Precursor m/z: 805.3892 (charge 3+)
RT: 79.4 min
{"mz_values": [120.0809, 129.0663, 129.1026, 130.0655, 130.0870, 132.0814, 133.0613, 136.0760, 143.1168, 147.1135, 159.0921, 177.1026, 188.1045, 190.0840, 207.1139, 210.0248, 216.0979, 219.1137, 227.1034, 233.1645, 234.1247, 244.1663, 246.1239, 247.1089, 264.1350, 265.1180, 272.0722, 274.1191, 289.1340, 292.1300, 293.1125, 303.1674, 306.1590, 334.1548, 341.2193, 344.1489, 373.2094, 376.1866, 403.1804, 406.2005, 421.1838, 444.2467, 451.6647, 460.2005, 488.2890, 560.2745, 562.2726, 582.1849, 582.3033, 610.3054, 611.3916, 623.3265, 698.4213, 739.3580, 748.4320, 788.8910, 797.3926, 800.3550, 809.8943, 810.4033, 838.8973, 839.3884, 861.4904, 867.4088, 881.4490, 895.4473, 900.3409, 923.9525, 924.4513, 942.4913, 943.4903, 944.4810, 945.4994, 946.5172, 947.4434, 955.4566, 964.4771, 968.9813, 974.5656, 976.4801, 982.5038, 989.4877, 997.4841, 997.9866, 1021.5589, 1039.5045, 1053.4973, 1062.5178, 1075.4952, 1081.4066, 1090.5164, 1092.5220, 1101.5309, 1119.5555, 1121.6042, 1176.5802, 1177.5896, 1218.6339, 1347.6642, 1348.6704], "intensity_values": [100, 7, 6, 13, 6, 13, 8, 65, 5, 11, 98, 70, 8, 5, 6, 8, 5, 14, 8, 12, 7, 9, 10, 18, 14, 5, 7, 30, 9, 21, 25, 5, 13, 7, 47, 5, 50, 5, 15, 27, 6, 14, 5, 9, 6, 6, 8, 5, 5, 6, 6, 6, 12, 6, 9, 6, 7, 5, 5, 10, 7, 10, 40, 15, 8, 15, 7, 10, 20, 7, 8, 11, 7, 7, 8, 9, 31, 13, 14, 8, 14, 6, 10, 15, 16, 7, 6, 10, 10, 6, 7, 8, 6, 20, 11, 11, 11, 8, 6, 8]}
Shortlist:
- (+57.02)-FSWFIDDVEVHTAQTHAPEK 50%
- FSWFIDD(+57.02)VEVHTAQTHAPEK 15%
The site of the modification is ambiguous.
Precursor neutral mass: 2413.146 Da
Assignments for the leading candidate: 120.08 [Imm-F] | 129.10 [y1-H2O] | 130.07 [y2-NH3^2] | 130.09 [y1-NH3] | 147.11 [y1] | 159.09 [Imm-W] | 177.10 [a1] | 227.10 [PE internal] | 264.14 [a2] | 274.12 [b2-H2O] | 292.13 [b2] | 306.16 [HAP internal] | 334.15 [WF internal] | 344.15 [IDD internal] | 373.21 [y3] | 376.19 [FID internal] | 444.25 [y4] | 460.20 [b3-H2O] | 560.27 [y10^2] | 810.40 [y7] | 838.90 [y15^2] | 881.45 [y8] | 895.45 [y16^2] | 964.48 [y9-H2O] | 968.98 [y17^2] | 982.50 [y9] | 1053.50 [y18-NH3^2] | 1101.53 [y10-H2O] | 1119.56 [y10] | 1218.63 [y11] | 1347.66 [y12] | 1348.67 [y12 isotope]

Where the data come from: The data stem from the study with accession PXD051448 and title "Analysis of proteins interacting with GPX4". organism=Homo sapiens. Cleavage enzyme: trypsin. Instrument: LTQ Orbitrap (fragmentation by HCD).